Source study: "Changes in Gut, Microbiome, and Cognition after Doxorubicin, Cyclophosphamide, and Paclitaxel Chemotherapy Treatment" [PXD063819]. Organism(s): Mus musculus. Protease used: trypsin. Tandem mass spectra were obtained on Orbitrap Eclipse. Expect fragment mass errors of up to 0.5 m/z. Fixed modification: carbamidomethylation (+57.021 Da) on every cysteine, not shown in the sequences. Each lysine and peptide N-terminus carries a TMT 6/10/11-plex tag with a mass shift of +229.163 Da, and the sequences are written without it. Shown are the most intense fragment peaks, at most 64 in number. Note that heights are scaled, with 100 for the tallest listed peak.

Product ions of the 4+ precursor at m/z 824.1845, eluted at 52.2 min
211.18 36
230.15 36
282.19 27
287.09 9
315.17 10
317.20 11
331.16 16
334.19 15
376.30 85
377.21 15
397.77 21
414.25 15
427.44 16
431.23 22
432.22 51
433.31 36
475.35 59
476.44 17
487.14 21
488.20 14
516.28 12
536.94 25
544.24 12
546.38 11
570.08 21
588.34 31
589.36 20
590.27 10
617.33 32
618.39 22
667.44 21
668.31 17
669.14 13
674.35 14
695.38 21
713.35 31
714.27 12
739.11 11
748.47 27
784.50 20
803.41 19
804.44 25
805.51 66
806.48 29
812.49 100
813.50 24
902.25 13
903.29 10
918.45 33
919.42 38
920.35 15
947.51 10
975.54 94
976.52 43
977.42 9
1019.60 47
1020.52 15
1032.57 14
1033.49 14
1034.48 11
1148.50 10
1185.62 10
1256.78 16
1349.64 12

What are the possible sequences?
1) TTPPSVYPLAPGCGDTTGSSVTLGCLVK | very strong

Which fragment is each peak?
b1 = 331.16 | y1 = 376.30 | y1 isotope = 377.21 | b2-H2O = 414.25 | b2 = 432.22 | y2 = 475.35 | y2 isotope = 476.44 | y3 = 588.34 | b5-H2O = 695.38 | b5 = 713.35 | b5 isotope = 714.27 | y4 = 748.47 | a6 = 784.50 | y5 = 805.51 | y5 isotope = 806.48 | b6 = 812.49 | b6 isotope = 813.50 | y6 = 918.45 | a7 = 947.51 | b7 = 975.54 | b7 isotope = 976.52 | y7 = 1019.60 | y7 isotope = 1020.52 | b9 = 1185.62 | b10 = 1256.78 | y11 = 1349.64

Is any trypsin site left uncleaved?
It has none.